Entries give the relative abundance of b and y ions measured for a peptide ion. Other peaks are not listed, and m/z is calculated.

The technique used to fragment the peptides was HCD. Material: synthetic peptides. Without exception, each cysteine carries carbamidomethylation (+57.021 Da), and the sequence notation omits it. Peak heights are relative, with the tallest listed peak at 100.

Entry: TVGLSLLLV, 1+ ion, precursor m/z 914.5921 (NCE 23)
797.513=91 b8
684.429=100 b7
571.345=55 b6
458.261=11 b5
371.229=10 b4

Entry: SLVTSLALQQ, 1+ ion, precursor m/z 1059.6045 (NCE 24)
913.535=33 b9
859.488=5 y8
785.477=71 b8
760.420=13 y7
672.393=100 b7
659.372=12 y6
601.356=24 b6
572.340=12 y5
488.271=6 b5
459.256=22 y4
401.239=6 b4
388.219=12 y3
300.192=2 b3
275.135=14 y2
201.123=1 b2
147.076=1 y1

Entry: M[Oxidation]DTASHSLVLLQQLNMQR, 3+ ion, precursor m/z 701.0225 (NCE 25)
1312.657=14 b12
1184.598=37 b11
1143.630=12 y9
1071.514=86 b10
1030.546=28 y8
977.512=8 y17²⁺
963.974=3 b17²⁺
958.430=96 b9
919.999=3 y16²⁺
917.462=100 y7
899.945=5 b16²⁺
859.361=21 b8
834.425=6 b15²⁺
789.404=96 y6
777.403=10 b14²⁺
746.277=5 b7
720.861=22 b13²⁺
661.345=75 y5
656.832=12 b12²⁺
592.803=30 b11²⁺
572.319=7 y9²⁺
548.261=72 y4
536.261=60 b10²⁺
515.777=9 y8²⁺
479.719=47 b9²⁺
459.235=13 y7²⁺
434.218=18 y3
430.184=15 b8²⁺
395.205=6 y6²⁺
303.178=19 y2
263.070=7 b2
175.119=16 y1

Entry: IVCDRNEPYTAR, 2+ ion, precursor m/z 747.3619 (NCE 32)
1319.605=16 b11
1248.568=8 b10
1147.520=11 b9
887.404=61 b7
850.405=21 y7
758.361=8 b6
736.362=10 y6
690.820=5 y11²⁺
644.318=7 b5
607.320=85 y5
561.270=6 y9²⁺
503.757=100 y8²⁺
492.732=4 b8²⁺
373.190=7 b3
347.204=6 y3
246.156=4 y2
213.160=11 b2
175.119=52 y1

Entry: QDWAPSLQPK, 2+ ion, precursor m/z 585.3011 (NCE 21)
1041.536=3 y9
926.509=17 y8
798.378=1 b7
740.430=21 y7
685.294=1 b6
669.393=100 y6
598.262=1 b5
572.340=4 y5
521.272=1 y9²⁺
501.209=16 b4
485.308=1 y4
463.758=3 y8²⁺
430.172=12 b3
372.224=3 y3
370.719=3 y7²⁺
335.200=9 y6²⁺
244.166=14 y2
244.093=16 b2
147.113=1 y1